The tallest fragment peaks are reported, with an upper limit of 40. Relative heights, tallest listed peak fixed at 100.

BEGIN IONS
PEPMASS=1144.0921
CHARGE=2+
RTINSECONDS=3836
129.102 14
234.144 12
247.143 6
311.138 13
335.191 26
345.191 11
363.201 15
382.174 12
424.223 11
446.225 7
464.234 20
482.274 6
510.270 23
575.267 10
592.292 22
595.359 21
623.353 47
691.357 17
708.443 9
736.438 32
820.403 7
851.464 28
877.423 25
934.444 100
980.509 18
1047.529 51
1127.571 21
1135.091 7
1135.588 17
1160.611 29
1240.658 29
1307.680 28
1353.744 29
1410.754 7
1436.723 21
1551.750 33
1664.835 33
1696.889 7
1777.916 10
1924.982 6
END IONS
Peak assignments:
| m/z | ion |
|---|---|
| 234.144 | y2 |
| 335.191 | y3 |
| 464.234 | y4 |
| 592.292 | y5 |
| 691.357 | y6 |
| 820.403 | y7 |
| 877.423 | y8 |
| 934.444 | y9 |
| 1047.529 | y10 |
| 1160.611 | y11 |
| 1307.680 | y12 |
| 1436.723 | y13 |
| 1551.750 | y14 |
| 1664.835 | y15 |
| 1777.916 | y16 |
| 1924.982 | y17 |
| 363.201 | b3 |
| 510.270 | b4 |
| 623.353 | b5 |
| 736.438 | b6 |
| 851.464 | b7 |
| 980.509 | b8 |
| 1127.571 | b9 |
| 1240.658 | b10 |
| 1353.744 | b11 |
| 1410.754 | b12 |
| 129.102 | y1-H2O |
| 446.225 | y4-H2O |
| 575.267 | y5-NH3 |
| 345.191 | b3-H2O |
| 482.274 | a4 |
| 595.359 | a5 |
| 708.443 | a6 |
| 1135.091 | p-H2O²⁺ |
| 1135.588 | p-NH3²⁺ |
| 311.138 | internal YF |
| 382.174 | internal AYF |
| 424.223 | internal YFI |
Ranking:
1. KAYFILDEFLLGGEVQETSK: firm
PTMs: none | Molecular formula: C106H163N23O33 | Theoretical neutral mass: 2286.1784 Da | Bond coverage: 16 of 19 | From protein: AP-1 complex subunit sigma-2 (AP1S2, P56377) | Position in protein: 108-127 | Taxon: Homo sapiens | Neutral mass: 2286.170 Da

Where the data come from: The sample derives from Homo sapiens. Fragmentation type: HCD.